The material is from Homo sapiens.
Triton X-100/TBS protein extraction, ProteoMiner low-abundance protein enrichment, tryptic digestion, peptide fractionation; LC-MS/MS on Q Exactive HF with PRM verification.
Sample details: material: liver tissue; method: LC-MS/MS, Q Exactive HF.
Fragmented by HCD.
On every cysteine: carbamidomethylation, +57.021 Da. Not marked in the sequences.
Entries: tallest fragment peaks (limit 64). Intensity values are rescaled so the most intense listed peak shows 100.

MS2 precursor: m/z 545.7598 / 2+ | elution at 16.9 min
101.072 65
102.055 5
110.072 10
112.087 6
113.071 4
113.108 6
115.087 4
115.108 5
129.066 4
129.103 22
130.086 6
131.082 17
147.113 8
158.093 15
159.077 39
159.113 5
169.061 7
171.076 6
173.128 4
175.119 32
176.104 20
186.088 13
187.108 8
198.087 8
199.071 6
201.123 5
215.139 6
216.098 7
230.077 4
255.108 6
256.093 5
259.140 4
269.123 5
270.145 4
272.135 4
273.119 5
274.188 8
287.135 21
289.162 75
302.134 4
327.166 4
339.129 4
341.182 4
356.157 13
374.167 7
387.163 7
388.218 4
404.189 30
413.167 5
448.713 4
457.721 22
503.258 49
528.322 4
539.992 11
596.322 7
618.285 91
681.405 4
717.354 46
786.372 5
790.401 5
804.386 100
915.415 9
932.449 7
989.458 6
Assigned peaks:
175.119	y1 +R
289.162	y3 +GG
404.189	y4 +D
503.258	y5 +V
618.285	y6 +D
717.354	y7 +V
804.386	y8 +S
932.449	y9 +Q
989.458	y10 +G
159.077	b2 +TG
287.135	b3 +Q
374.167	b4 +S
158.093	y1-NH3
272.135	y3-NH3
387.163	y4-NH3
786.372	y8-H2O
915.415	y9-NH3
457.721	y9-H2O 2+
269.123	b3-H2O
356.157	b4-H2O
131.082	a2
259.140	a3
159.113	internal SV-CO
186.088	internal GQ
187.108	internal SV
198.087	internal QS-H2O
216.098	internal QS
230.077	internal DGG
255.108	internal GQS-H2O
273.119	internal GQS
302.134	internal SVD
101.072	imm(Q)
112.087	imm(R-NH3)
Suggested sequence: TGQSVDVDGGR
ID confidence: 0.99
Modified residues: none
Molecular formula: C42H71N15O19
Mass error: -0.0 ppm
Cleavages seen: 9 of 10
Source protein: Peroxisomal trans-2-enoyl-CoA reductase (PECR, Q9BY49)
Measured neutral mass: 1089.505 Da